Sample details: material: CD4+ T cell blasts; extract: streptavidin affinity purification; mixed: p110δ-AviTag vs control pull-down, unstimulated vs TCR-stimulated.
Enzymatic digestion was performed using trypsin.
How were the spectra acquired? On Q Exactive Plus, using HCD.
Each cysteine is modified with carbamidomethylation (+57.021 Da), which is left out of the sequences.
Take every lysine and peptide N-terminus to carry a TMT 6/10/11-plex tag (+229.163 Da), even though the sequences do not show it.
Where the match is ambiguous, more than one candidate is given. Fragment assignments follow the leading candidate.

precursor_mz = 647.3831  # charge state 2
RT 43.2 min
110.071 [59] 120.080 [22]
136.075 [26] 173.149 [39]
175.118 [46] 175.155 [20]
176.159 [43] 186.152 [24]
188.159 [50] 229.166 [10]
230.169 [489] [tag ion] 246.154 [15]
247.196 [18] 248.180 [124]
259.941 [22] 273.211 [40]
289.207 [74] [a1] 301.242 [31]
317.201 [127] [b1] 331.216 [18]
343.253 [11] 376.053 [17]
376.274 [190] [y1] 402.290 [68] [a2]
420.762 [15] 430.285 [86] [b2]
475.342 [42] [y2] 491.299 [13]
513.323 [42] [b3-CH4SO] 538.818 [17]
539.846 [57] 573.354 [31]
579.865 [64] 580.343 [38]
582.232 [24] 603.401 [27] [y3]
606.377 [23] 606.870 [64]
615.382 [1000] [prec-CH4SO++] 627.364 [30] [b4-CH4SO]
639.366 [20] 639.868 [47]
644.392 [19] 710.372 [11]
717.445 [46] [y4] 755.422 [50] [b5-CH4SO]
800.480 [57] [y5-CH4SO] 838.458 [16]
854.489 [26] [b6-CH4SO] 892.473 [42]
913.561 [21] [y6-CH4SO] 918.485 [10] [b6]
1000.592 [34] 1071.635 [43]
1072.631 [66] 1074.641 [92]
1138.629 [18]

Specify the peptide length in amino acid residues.
Residue count: 7.

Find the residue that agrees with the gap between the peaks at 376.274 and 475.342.
A residue mass of 99.068, that of valine (V), matches the observed gap of 99.068.

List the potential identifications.
SLM(ox)NQVK
Probability correct: 0.99

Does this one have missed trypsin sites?
No missed sites.

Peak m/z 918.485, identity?
The ion observed at m/z 918.485 is b6. It represents the first 6 residues (SLMNQV), charge 1+.